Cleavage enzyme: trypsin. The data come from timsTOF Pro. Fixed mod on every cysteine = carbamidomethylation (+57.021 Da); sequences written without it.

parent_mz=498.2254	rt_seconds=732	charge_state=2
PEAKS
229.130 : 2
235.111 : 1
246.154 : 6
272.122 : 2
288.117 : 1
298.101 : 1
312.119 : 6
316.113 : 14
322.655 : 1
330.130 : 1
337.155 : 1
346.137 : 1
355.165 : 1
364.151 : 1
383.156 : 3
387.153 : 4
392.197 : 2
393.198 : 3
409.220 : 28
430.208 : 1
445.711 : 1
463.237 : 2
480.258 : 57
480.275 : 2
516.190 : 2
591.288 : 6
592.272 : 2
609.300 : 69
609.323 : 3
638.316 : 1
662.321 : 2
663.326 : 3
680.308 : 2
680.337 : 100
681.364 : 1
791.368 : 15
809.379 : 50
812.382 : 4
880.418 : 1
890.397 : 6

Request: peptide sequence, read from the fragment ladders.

The 2+ precursor at m/z 498.2254 corresponds to a neutral mass of 994.436 Da.

y series, read from the C-terminus, starting from water plus a proton (19.018):
y2 246.154: +227.136 = possibly A + R, or L/I + N, or Q + V (order not shown)
y3 409.220: +163.066 = Y
y4 480.258: +71.038 = A
y5 609.300: +129.042 = E
y6 680.337: +71.037 = A
y7 809.379: +129.042 = E
y8 880.418: +71.039 = A
Gap between the last y ion and the whole peptide (MH+): 115.03 = D

From a start of one proton (1.007), the b ions read from the N-terminal end:
b 316.113: +315.106 = possibly E + W (order not shown)
b 387.153: +71.040 = A
b 516.190: +129.037 = E

So far the sequence reads DAEAEAY{227.136}, with masses in place of the unread parts.

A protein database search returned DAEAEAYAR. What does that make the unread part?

The gap of 227.136 is AR, calculated 227.138.
Whole peptide: calculated 994.436 Da, measured 994.436.

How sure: confident, 99%
Peak annotations:
229.130: y2-NH3
246.154: y2
272.122: internal-AEA
288.117: a3
298.101: b3-H2O
312.119: internal-EAE-H2O
316.113: b3
330.130: internal-EAE
346.137: internal-EAY-H2O
364.151: internal-EAY
387.153: b4
392.197: y3-NH3
409.220: y3
480.258: y4
516.190: b5
591.288: y5-H2O
592.272: y5-NH3
609.300: y5
662.321: y6-H2O
680.337: y6
791.368: y7-H2O
809.379: y7
880.418: y8